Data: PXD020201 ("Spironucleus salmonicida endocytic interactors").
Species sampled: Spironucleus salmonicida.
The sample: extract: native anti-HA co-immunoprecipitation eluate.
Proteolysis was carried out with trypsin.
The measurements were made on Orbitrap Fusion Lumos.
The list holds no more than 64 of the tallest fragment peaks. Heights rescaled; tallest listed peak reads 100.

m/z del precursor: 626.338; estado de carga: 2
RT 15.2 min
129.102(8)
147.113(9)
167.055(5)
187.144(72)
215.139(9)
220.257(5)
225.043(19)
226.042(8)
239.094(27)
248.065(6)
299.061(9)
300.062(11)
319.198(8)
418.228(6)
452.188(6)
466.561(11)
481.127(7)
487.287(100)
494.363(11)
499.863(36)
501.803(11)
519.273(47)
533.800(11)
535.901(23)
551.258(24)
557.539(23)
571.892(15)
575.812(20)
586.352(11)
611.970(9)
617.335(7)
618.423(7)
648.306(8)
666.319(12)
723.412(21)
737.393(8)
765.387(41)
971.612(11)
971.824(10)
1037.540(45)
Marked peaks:
129.102 → y1-18
147.113 → y1
187.144 → a2
215.139 → b2
319.198 → y3
452.188 → int. GEQH
487.287 → y5
519.273 → y10^2
575.812 → y11^2
586.352 → y6
617.335 → precursor-18^2
648.306 → b6-18
666.319 → b6
723.412 → y7
737.393 → a7
765.387 → b7
1037.540 → y10
Top candidate: TIGEQHVPATAK, very high, 99%
Modifications: none
Molecular formula: C54H90N16O18
Monoisotopic mass: 1250.6619 Da
Matched intensity: 59%
Cleavages seen: 7 of 11
Protein: DNA-directed RNA polymerase subunit beta (SS50377_11806, V6LTW4)
Organism: Spironucleus salmonicida